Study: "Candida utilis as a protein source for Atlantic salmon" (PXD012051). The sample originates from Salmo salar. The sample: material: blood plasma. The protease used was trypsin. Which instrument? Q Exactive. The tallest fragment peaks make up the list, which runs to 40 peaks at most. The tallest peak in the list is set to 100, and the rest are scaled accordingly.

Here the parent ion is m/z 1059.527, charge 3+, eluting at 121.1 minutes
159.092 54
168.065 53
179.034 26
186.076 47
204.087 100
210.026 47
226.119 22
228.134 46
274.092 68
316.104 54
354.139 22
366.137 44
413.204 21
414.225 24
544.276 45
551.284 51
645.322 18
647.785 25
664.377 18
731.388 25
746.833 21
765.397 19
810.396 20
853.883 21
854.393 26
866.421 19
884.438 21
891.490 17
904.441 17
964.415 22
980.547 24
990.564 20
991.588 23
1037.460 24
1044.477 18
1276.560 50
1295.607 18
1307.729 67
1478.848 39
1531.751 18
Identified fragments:
551.284: y5
664.377: y6 +I
891.490: y8 +QV
990.564: y9 +V
1307.729: y12 +GFI
884.438: b7
1044.477: b8 +C(cam)
647.785: b10++ +YS
746.833: b12++ +PT
853.883: b14++ +VD
1037.460: b17++ +YGF
226.119: b2-H2O
866.421: b7-H2O
1276.560: b10-H2O
413.204: int PTVD
854.393: b14++ 13C
Call: KDRFEHAC(cam)YSPTVDYGFIVQVISMSVK, 90%
Monoisotopic mass: 3175.5471 Da | Explained intensity: 34% | Cleavages seen: 11 of 26 | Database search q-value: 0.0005 | Source protein: Complement C4 (LOC106573398, A0ABM3EVL7) | Neutral mass: 3175.559 Da | Order taken from the database: K1-A7, Y9-S10, P11-T12, V13-D14, G16-F17, Q20-V21, S23-K27